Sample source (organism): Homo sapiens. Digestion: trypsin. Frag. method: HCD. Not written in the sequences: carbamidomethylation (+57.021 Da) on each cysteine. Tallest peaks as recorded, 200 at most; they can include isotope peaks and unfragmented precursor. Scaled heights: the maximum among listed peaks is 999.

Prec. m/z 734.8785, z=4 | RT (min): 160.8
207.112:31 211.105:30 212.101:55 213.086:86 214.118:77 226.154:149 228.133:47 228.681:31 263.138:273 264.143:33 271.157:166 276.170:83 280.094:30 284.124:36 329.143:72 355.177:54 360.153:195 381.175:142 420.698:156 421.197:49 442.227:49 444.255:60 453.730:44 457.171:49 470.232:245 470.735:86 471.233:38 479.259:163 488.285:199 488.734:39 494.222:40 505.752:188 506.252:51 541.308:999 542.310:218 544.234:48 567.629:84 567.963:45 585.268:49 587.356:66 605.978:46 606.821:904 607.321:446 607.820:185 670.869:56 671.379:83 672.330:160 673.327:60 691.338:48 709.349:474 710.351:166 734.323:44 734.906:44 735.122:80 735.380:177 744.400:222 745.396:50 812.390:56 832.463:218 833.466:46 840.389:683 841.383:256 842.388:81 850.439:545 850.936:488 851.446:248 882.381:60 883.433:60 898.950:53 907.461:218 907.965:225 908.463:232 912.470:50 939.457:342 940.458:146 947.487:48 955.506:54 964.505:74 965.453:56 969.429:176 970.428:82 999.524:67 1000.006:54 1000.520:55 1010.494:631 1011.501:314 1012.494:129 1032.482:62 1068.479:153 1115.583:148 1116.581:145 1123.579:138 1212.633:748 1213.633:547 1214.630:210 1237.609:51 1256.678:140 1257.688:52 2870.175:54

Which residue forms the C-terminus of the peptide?
R, arginine.

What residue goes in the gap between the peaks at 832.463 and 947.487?
The two peaks differ by 115.024; this matches aspartate (D), residue mass 115.027.

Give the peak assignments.
444.255 -> y4, 541.308 -> y5 +P, 271.157 -> y5 2+, 832.463 -> y7 +YK, 947.487 -> y8 +D, 1115.583 -> y10 +PA, 1212.633 -> y11 +P, 606.821 -> y11 2+, 670.869 -> y12 2+ +K, 744.400 -> y13 2+ +F, 850.439 -> y15 2+ +PD, 907.461 -> y16 2+ +N, 999.524 -> y18 2+ +AL, 479.259 -> b4, 709.349 -> b6 +TE, 355.177 -> b6 2+, 840.389 -> b7 +M, 420.698 -> b7 2+, 939.457 -> b8 +V, 470.232 -> b8 2+, 1010.494 -> b9 +A, 505.752 -> b9 2+, 1123.579 -> b10 +L, 1237.609 -> b11 +N, 214.118 -> y4-NH3 2+, 898.950 -> y16-NH3 2+, 691.338 -> b6-H2O, 812.390 -> a7, 212.101 -> internal NP, 213.086 -> internal PD, 226.154 -> internal KP, 228.133 -> internal LN, 276.170 -> internal FK, 284.124 -> internal PAD, 360.153 -> internal PDF, 381.175 -> internal PPAD, 544.234 -> internal PPADY, 672.330 -> internal PPADYK, 421.197 -> b7 2+ isotope, 470.735 -> b8 2+ isotope, 471.233 -> b8 2+ 2nd isotope, 506.252 -> b9 2+ isotope, 542.310 -> y5 isotope, 607.321 -> y11 2+ isotope, 607.820 -> y11 2+ 2nd isotope, 710.351 -> b6 isotope, 833.466 -> y7 isotope, 850.936 -> y15 2+ isotope, 907.965 -> y16 2+ isotope, 908.463 -> y16 2+ 2nd isotope, 940.458 -> b8 isotope, 1011.501 -> b9 isotope, 1116.581 -> y10 isotope, 1213.633 -> y11 isotope, 1214.630 -> y11 2nd isotope

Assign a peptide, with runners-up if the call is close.
HN[Deamidated]LITEMVALNPDFKPPADYKPPATR
Match probability: 99%
Lower-ranked matches: none close